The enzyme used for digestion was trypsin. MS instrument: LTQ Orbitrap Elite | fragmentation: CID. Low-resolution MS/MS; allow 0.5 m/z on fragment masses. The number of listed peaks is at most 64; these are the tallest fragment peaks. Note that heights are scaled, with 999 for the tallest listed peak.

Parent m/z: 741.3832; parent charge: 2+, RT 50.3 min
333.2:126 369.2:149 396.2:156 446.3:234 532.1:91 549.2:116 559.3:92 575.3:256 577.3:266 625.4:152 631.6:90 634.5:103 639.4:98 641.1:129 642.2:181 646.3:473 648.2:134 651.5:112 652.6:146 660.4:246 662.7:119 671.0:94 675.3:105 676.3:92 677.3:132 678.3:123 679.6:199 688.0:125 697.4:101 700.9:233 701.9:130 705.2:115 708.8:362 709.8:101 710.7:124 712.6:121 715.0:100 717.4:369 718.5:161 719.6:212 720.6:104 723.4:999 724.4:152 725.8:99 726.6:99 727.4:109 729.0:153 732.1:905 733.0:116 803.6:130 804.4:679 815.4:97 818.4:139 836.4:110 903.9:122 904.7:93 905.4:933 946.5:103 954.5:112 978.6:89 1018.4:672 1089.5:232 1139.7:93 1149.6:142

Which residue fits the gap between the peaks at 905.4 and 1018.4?
Delta = 113.0; match: leucine or isoleucine (L/I) (residue mass 113.1).

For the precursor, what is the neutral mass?
Applying (m/z − 1.00728) × 2 yields 1480.752 Da.

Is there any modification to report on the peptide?
No reportable modification.

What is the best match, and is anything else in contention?
FSSAAITSAAELSAR [firm]

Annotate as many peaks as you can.
333.2 → y3
446.3 → y4
575.3 → y5
646.3 → y6
717.4 → y7
804.4 → y8
905.4 → y9
1018.4 → y10
1089.5 → y11
577.3 → b6
836.4 → b9
1149.6 → b12
559.3 → b6-18
660.4 → b7-18
818.4 → b9-18
549.2 → a6
732.1 → p-18(2+)
718.5 → y7 iso1

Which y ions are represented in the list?
y3, y4, y5, y6, y7, y8, y9, y10 and y11.

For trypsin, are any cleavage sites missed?
Count: 0.

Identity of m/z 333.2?
m/z 333.2, ion y3, the last 3 residues (SAR), charge 1+.